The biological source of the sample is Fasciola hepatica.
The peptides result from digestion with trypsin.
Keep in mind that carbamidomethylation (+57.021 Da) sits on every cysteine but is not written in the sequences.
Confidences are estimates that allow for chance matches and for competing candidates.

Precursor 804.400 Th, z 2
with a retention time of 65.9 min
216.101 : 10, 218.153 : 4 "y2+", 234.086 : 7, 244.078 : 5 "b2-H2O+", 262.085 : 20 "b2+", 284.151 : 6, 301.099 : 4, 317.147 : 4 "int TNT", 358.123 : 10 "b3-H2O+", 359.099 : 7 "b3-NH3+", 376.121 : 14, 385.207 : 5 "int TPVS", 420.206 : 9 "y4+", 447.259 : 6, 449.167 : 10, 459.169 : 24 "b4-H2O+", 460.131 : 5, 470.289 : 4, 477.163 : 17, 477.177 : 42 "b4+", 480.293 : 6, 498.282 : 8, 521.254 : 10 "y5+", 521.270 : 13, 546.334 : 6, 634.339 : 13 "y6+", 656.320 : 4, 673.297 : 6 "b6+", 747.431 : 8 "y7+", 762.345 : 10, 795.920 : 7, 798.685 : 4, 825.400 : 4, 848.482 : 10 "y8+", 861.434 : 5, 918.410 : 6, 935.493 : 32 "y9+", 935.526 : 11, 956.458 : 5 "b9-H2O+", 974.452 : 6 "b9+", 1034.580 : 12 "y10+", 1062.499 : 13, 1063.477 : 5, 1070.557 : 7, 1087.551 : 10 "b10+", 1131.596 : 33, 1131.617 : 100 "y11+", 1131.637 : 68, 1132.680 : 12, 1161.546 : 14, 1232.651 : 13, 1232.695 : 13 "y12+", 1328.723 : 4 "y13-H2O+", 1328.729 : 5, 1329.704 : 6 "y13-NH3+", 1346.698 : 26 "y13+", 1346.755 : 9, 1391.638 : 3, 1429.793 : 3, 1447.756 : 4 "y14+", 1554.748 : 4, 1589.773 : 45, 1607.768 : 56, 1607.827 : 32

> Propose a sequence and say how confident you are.
* CTNTPVSTIITSDAK: 99%

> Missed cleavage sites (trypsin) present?
None present.